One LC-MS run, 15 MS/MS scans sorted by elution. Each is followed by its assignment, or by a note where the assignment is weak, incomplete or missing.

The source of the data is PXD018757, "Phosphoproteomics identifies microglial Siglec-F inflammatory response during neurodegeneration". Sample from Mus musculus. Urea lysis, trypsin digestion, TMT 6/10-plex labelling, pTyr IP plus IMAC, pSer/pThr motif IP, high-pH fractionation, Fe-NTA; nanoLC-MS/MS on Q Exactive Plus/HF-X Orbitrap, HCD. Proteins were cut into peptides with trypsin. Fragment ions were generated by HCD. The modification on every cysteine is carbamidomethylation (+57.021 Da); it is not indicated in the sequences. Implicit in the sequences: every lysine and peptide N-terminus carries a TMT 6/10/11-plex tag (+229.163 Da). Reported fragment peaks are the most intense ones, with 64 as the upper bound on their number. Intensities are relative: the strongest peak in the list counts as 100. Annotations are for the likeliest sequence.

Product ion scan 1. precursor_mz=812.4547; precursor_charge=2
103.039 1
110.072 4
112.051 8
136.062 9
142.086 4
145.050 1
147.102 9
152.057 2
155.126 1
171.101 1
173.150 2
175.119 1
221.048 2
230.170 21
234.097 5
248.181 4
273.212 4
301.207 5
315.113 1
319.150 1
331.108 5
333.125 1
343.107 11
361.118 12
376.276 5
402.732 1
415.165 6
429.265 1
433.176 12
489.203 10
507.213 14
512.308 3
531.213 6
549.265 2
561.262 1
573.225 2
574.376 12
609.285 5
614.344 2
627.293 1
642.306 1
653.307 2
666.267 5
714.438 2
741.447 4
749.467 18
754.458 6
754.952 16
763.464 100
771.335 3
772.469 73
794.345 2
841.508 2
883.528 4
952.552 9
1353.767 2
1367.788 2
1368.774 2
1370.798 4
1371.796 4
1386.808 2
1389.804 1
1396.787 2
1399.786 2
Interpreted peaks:
y1	376.276
y3	574.376
b1	301.207
b2	429.265
b4	614.344
b6	883.528
b7-H3PO4	952.552
a1	273.212
precursor-H3PO4(2+)	763.464
tag ion	230.170
Rank 1: AQGQIRS[Phospho]PTK (confident, 99%)
Mods: phosphorylation on S7
Matched intensity: 35%
Protein match: Adenylyl cyclase-associated protein 2 (Cap2, Q9CYT6)
Neutral mass: 1622.895 Da
Residues whose order the peaks leave open: G3-Q4, I5-R6, P8-T9

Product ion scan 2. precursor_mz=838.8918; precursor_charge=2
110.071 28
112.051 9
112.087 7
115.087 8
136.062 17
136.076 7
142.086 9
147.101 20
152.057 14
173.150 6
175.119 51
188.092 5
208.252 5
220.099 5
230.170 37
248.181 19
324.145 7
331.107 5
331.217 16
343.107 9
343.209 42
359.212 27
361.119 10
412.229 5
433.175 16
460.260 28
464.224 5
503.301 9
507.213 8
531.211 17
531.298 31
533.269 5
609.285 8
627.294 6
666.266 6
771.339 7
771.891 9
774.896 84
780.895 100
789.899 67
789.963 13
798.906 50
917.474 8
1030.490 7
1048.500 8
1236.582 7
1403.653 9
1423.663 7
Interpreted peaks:
y1	175.119
y3	343.209
b1	359.212
b2	460.260
b3	531.298
b7	917.474
y4-H3PO4	412.229
y10-H3PO4	1048.500
a1	331.217
a3	503.301
precursor-H3PO4(2+)	789.899
R-NH3 immonium	112.087
Y immonium	136.076
tag ion	230.170
Rank 1: ETAPTSTYSS[Phospho]PAR (probable, 95%)
Mods: phosphorylation on S10
Matched intensity: 39%
Protein match: Heat shock 70 kDa protein 12A (Hspa12a, Q8K0U4)
Neutral mass: 1675.769 Da
Residues whose order the peaks leave open: P4-T7, Y8-S10, P11-A12

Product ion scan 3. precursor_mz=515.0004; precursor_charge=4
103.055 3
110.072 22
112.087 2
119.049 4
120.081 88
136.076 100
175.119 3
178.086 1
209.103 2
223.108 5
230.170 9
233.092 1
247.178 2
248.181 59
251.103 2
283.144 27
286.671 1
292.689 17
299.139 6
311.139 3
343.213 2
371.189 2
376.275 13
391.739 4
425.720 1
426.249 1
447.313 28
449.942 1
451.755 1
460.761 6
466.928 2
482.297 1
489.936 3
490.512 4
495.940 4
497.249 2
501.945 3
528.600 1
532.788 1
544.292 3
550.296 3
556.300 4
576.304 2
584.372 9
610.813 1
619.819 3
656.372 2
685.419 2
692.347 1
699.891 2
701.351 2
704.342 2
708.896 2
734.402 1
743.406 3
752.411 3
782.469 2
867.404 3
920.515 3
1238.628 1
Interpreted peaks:
y1	376.275
y2	447.313
y3	584.372
y3(2+)	292.689
y4	685.419
y4(2+)	343.213
y5	782.469
y5(2+)	391.739
y6-H3PO4(2+)	426.249
internal HA	209.103
internal YS-CO	223.108
internal YS-H2O	233.092
internal YS	251.103
H immonium	110.072
F immonium	120.081
Y immonium	136.076
tag ion	230.170
Rank 1: FYYSSGSSS[Phospho]PTHAK (possible, 60%) / FY[Phospho]YSSGSSSPTHAK (unlikely, 10%) / FYY[Phospho]SSGSSSPTHAK (unlikely, 5%) / something else (unlikely, 25%)
Neutral mass: 2055.972 Da

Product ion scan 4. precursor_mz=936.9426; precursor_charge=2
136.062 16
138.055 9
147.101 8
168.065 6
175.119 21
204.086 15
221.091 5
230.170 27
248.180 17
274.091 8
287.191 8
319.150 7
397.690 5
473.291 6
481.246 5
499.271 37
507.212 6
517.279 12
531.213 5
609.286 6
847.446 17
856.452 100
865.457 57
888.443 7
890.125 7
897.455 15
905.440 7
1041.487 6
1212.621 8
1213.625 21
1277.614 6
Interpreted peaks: -
Rank 1: unassigned
Neutral mass: 1871.871 Da

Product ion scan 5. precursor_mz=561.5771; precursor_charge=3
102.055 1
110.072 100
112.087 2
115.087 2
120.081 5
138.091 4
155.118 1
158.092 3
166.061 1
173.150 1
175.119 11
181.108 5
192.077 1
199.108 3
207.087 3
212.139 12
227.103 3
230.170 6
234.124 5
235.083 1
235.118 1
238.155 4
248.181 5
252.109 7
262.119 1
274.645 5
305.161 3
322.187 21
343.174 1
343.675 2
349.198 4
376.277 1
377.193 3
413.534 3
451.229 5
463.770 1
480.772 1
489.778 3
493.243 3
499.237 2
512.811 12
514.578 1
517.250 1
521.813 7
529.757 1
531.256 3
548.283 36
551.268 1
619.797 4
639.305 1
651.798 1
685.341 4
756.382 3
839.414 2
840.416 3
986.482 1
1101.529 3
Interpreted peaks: -
Rank 1: unknown
Neutral mass: 1681.709 Da

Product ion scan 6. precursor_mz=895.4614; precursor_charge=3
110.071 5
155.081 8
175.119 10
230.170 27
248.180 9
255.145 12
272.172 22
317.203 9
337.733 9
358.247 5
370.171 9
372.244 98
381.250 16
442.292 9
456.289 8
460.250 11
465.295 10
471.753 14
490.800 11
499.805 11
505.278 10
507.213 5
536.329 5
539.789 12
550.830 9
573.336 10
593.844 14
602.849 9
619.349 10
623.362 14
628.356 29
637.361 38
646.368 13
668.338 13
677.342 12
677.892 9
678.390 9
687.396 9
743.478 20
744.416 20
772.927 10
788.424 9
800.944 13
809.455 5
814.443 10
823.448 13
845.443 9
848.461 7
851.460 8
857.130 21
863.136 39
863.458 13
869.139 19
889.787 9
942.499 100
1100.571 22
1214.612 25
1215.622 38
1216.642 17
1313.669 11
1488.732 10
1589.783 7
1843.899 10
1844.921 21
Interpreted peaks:
y1	175.119
y2	272.172
y4	460.250
y5	573.336
y7	788.424
y8	845.443
y9	942.499
y9(2+)	471.753
y11	1100.571
y12	1214.612
y13	1313.669
y19	1843.899
b1	317.203
b2(2+)	337.733
b5(2+)	505.278
y2-NH3	255.145
b3-H3PO4	743.478
b3-H2O	823.448
b3-H3PO4(2+)	372.244
b5-H3PO4(2+)	456.289
b6-H3PO4(2+)	499.805
b6-H2O(2+)	539.789
b8-H3PO4(2+)	593.844
b9-H3PO4(2+)	637.361
b9-H2O(2+)	677.342
precursor-NH3(3+)	889.787
internal PG	155.081
internal NGTP	370.171
tag ion	230.170
Rank 1: SKS[Phospho]PASTSSVNGTPGSQLSTPR (confident, 98%)
Mods: phosphorylation on S3
Matched intensity: 56%
Protein match: Serine/threonine-protein kinase DCLK1 (Dclk1, Q9JLM8)
Neutral mass: 2683.362 Da
Residues whose order the peaks leave open: P4-A5, S6-S9, G12-T13, S16-Q17, S19-T20

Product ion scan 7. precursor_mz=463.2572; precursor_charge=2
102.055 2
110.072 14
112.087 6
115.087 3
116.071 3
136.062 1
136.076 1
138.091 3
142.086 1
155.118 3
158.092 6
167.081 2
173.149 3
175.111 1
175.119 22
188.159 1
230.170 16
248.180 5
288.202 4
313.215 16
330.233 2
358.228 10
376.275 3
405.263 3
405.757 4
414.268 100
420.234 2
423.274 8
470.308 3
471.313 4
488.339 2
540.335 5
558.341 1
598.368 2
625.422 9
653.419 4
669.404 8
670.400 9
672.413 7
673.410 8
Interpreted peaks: -
Rank 1: no confident match
Neutral mass: 924.500 Da

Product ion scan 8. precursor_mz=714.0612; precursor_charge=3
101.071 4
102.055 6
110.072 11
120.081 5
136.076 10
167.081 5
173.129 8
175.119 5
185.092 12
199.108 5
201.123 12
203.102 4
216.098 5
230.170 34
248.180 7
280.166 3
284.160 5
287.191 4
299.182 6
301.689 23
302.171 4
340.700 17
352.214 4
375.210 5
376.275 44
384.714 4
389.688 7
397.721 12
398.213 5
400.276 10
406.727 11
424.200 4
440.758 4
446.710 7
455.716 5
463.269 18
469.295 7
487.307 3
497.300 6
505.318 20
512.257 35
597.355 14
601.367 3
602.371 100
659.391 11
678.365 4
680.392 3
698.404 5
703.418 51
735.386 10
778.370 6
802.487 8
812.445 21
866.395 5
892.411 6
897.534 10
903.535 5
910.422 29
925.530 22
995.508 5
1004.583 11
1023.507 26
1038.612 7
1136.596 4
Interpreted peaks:
y1	376.275
y2	505.318
y3	602.371
y3(2+)	301.689
y4	703.418
y4(2+)	352.214
y5	802.487
y6	903.535
y7	1004.583
b1	287.191
b2	400.276
b6	910.422
b7	1023.507
b8	1136.596
y2-H2O	487.307
b3-H3PO4	469.295
b4-H3PO4	597.355
b5-H3PO4	698.404
b5-H2O	778.370
b6-H3PO4	812.445
b6-H2O	892.411
b7-H3PO4	925.530
b8-H3PO4	1038.612
a7	995.508
internal TV-CO	173.129
internal TT-H2O	185.092
internal TP	199.108
internal TV	201.123
internal TT	203.102
internal TN	216.098
internal TTV-H2O	284.160
internal TTV	302.171
Q immonium	101.071
E immonium	102.055
tag ion	230.170
Rank 1: GIS[Phospho]QTNLITTVTPEK (confident, 99%)
Mods: phosphorylation on S3
Matched intensity: 69%
Neutral mass: 2139.162 Da
Residues whose order the peaks leave open: S3-N6

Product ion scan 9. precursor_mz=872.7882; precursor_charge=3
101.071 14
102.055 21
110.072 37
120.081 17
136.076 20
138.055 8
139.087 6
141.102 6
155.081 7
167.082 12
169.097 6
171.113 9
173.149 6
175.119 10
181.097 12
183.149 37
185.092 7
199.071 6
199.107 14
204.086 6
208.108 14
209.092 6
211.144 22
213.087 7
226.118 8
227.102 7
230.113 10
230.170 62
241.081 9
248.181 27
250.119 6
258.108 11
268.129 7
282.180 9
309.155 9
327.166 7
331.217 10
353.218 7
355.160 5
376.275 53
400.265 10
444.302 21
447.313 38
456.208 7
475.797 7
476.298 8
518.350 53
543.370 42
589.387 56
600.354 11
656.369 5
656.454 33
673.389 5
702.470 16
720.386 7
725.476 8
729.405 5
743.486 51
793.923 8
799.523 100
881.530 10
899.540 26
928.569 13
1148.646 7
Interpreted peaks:
y1	376.275
y2	447.313
y3	518.350
y4	589.387
y5	702.470
y6	799.523
y6(2+)	400.265
y7	928.569
b1	331.217
b2	444.302
b3	543.370
b4	656.454
b5	743.486
b5-H2O	725.476
b7-H3PO4	899.540
internal PT-CO	171.113
internal PT-H2O	181.097
internal PL-CO	183.149
internal PT	199.107
internal EP-H2O	209.092
internal PL	211.144
internal EP	227.102
internal TQ	230.113
internal QE	258.108
internal PLA	282.180
internal PTQ-H2O	309.155
internal PTQ	327.166
internal PLAA	353.218
internal QEP	355.160
internal PTQE	456.208
Q immonium	101.071
E immonium	102.055
tag ion	230.170
Rank 1: TLVLSSS[Phospho]PTS[Phospho]PTQEPLAAAK (likely, 65%) / TLVLSS[Phospho]SPTS[Phospho]PTQEPLAAAK (unlikely, 15%) / TLVLSSS[Phospho]PT[Phospho]SPTQEPLAAAK (unlikely, 5%) / TLVLSSS[Phospho]PTSPT[Phospho]QEPLAAAK (unlikely, 5%)
Protein match: Rab-3A-interacting protein (Rab3ip, Q68EF0)
Neutral mass: 2615.343 Da

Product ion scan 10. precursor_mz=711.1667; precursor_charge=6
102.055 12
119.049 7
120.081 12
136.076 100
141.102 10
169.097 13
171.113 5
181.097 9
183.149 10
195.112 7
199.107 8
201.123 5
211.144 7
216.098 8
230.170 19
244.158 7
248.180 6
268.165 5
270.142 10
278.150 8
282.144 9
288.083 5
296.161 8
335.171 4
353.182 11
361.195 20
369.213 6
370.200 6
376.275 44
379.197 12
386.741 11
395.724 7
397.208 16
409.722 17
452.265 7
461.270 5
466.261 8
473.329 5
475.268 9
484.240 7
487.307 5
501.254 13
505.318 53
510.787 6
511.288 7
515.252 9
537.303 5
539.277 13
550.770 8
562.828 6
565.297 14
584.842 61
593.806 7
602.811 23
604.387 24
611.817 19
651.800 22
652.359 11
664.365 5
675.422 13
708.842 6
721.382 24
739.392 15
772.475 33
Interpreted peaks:
y1	376.275
y2	505.318
y3	604.387
y4	675.422
y5	772.475
y5(2+)	386.741
y9(2+)	584.842
b3	539.277
b3(2+)	270.142
b4	652.359
b7(2+)	515.252
b8(2+)	550.770
b10(2+)	651.800
y2-H2O	487.307
y2-H2O(2+)	244.158
b5-H3PO4	721.382
b5-H3PO4(2+)	361.195
b6-H3PO4(2+)	409.722
b7-H3PO4(2+)	466.261
b10-H3PO4(2+)	602.811
internal PA-CO	141.102
internal PA	169.097
internal AV	171.113
internal PT-H2O	181.097
internal PL-CO	183.149
internal PP	195.112
internal PT	199.107
internal PL	211.144
internal TN	216.098
internal PAV	268.165
internal PPT-H2O	278.150
internal GDD	288.083
internal PPT	296.161
internal PLAS	369.213
internal PPTT	397.208
internal PLASD	484.240
internal PPTTPA	565.297
E immonium	102.055
Y immonium	136.076
tag ion	230.170
Rank 1: GHDLS[Phospho]PLASDILTNTS[Phospho]GSMDEGDDYLPPTTPAVEK (unlikely, 20%) / GHDLS[Phospho]PLASDILTNTSGS[Phospho]MDEGDDYLPPTTPAVEK (unlikely, 20%) / GHDLS[Phospho]PLASDILT[Phospho]NTSGSMDEGDDYLPPTTPAVEK (unlikely, 15%) / GHDLS[Phospho]PLASDILTNT[Phospho]SGSMDEGDDYLPPTTPAVEK (unlikely, 15%) / something else (unlikely, 30%)
Neutral mass: 4260.957 Da

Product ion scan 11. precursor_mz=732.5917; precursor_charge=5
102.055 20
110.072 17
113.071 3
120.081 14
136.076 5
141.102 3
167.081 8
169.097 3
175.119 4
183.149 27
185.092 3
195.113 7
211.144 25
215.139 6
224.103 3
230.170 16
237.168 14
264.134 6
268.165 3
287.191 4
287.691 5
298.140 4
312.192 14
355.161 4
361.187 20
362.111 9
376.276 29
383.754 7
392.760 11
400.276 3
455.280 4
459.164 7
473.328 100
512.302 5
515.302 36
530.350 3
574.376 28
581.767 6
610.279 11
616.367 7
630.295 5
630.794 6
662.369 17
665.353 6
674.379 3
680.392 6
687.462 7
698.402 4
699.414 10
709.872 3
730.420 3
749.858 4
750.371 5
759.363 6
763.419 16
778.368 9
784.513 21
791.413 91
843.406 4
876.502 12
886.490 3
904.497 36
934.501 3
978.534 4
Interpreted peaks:
y1	376.276
y2	473.328
y2(2+)	237.168
y3	574.376
y3(2+)	287.691
y4	687.462
y5	784.513
y5(2+)	392.760
b1	287.191
b2	400.276
b3	515.302
b4	662.369
b5	791.413
b6	904.497
y5-H2O(2+)	383.754
b6-H2O	886.490
a5	763.419
a6	876.502
internal PA-CO	141.102
internal PA	169.097
internal IP-CO	183.149
internal PP	195.113
internal IP	211.144
internal LT	215.139
internal PAE	298.140
internal TPL	312.192
internal GPAE	355.161
internal PPS[Phospho]	362.111
internal PPPS[Phospho]	459.164
E immonium	102.055
H immonium	110.072
F immonium	120.081
tag ion	230.170
Rank 1: GLDFEIPPPS[Phospho]PPLNLHELSGPAEGTPLTPK (possible, 50%) / GLDFEIPPPSPPLNLHELSGPAEGT[Phospho]PLTPK (unlikely, 25%) / GLDFEIPPPSPPLNLHELS[Phospho]GPAEGTPLTPK (unlikely, 15%)
Protein match: SRC kinase signaling inhibitor 1 (Srcin1, Q9QWI6)
Neutral mass: 3657.922 Da

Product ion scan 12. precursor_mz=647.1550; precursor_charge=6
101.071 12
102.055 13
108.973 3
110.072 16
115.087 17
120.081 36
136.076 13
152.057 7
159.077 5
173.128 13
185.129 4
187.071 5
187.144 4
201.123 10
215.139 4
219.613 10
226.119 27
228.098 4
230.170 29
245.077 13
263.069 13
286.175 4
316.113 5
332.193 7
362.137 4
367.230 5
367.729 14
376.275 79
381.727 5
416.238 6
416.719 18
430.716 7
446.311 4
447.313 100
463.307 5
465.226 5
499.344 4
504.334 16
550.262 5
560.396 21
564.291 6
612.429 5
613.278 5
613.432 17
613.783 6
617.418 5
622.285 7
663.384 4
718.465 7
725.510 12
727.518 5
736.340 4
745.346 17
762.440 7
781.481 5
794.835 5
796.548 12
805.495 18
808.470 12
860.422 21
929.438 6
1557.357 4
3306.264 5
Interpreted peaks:
y1	376.275
y2	447.313
y3	560.396
y5	718.465
y6	805.495
b1	367.230
b5	860.422
b5(2+)	430.716
b4-H3PO4(2+)	332.193
b5-H3PO4	762.440
b5-H3PO4(2+)	381.727
b6-H3PO4	929.438
b6-H3PO4(2+)	465.226
b12-H3PO4(2+)	745.346
internal TG	159.077
internal SI-CO	173.128
internal LA	185.129
internal AD	187.071
internal TL-CO	187.144
internal SI	201.123
internal TL	215.139
internal PQ	226.119
internal DE	245.077
internal DM[Oxidation]	263.069
internal LAT	286.175
internal ADE	316.113
internal DM[Oxidation]V	362.137
Q immonium	101.071
E immonium	102.055
H immonium	110.072
tag ion	230.170
Rank 1: HLS[Phospho]NVS[Phospho]STGSIDM[Oxidation]VDSPQLATLADEVSASLAK (likely, 80%) / something else (unlikely, 20%)
Neutral mass: 3876.886 Da

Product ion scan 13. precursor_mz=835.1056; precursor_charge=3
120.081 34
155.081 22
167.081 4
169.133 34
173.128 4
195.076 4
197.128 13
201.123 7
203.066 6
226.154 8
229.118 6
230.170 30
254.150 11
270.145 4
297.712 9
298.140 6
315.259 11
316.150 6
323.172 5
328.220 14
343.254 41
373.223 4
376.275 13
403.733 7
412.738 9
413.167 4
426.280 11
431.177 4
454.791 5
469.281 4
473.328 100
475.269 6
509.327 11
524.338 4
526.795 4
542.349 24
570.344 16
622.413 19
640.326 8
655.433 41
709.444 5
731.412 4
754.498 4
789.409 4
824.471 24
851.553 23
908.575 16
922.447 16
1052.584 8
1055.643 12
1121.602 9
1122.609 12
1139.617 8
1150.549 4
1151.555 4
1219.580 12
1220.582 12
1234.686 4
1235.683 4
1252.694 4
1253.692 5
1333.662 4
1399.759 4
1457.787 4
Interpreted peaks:
y1	376.275
y2	473.328
y3	640.326
y6(2+)	475.269
b1	343.254
b6	922.447
b8	1150.549
y3-H3PO4	542.349
y4-H3PO4	655.433
y4-H3PO4(2+)	328.220
y5-H3PO4	754.498
y6-H3PO4	851.553
y6-H3PO4(2+)	426.280
y7-H3PO4	908.575
y7-H3PO4(2+)	454.791
y8-H3PO4	1055.643
b3-H3PO4	509.327
b4-H3PO4	622.413
b5-H3PO4	709.444
b5-H2O	789.409
b6-H3PO4	824.471
b8-H3PO4	1052.584
b9-H3PO4	1139.617
b9-H2O	1219.580
b10-H3PO4	1252.694
b11-H3PO4	1399.759
a1	315.259
internal GP	155.081
internal PV-CO	169.133
internal IS-CO	173.128
internal PV	197.128
internal IS	201.123
internal SD	203.066
internal DL	229.118
internal GPV	254.150
internal ISD-H2O	298.140
internal ISD	316.150
internal SDLD	431.177
F immonium	120.081
tag ion	230.170
b8 iso1	1151.555
b9-H2O iso1	1220.582
b10-H3PO4 iso1	1253.692
Rank 1: LPS[Phospho]ISDLDSIFGPVLS[Phospho]PK (probable, 95%)
Mods: phosphorylation on S3 and phosphorylation on S16
Matched intensity: 84%
Protein match: SH3-containing GRB2-like protein 3-interacting protein 1 (Sgip1, Q8VD37)
Neutral mass: 2502.295 Da
Residues whose order the peaks leave open: P2-D6, L7-D8, S9-G12, P13-L15

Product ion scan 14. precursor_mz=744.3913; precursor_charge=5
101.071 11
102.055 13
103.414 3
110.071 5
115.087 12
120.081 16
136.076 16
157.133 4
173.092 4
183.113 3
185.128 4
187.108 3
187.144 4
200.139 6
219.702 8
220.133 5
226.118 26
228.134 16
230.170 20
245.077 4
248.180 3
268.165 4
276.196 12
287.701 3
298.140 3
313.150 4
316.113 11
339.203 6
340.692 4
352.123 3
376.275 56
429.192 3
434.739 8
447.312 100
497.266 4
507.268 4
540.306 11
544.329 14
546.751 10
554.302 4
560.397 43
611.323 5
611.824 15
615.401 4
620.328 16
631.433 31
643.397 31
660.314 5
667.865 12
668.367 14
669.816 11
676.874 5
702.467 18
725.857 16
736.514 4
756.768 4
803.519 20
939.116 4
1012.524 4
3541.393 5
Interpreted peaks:
y1	376.275
y2	447.312
y3	560.397
y4	631.433
y5	702.467
y6	803.519
b3	544.329
b4	643.397
a4	615.401
internal LA-CO	157.133
internal AT	173.092
internal LA	185.128
internal IN-CO	200.139
internal PQ	226.118
internal IN	228.134
internal ED	245.077
internal SPQ	313.150
internal AED	316.113
internal PQL	339.203
Q immonium	101.071
E immonium	102.055
tag ion	230.170
Rank 1: LSNVS[Phospho]S[Phospho]SGSINLLESPQLATLAEDVTAALAK (unlikely, 10%) / LSNVS[Phospho]SSGS[Phospho]INLLESPQLATLAEDVTAALAK (unlikely, 10%) / LSNVSS[Phospho]SGS[Phospho]INLLESPQLATLAEDVTAALAK (unlikely, 10%) / LSNVS[Phospho]SS[Phospho]GSINLLESPQLATLAEDVTAALAK (unlikely, 10%) / something else (possible, 60%)
Neutral mass: 3716.920 Da

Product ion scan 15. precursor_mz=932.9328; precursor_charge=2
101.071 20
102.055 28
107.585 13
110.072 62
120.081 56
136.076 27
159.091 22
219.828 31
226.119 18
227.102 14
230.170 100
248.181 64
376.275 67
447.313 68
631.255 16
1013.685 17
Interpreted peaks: -
Rank 1: no peptide assigned
Neutral mass: 1863.851 Da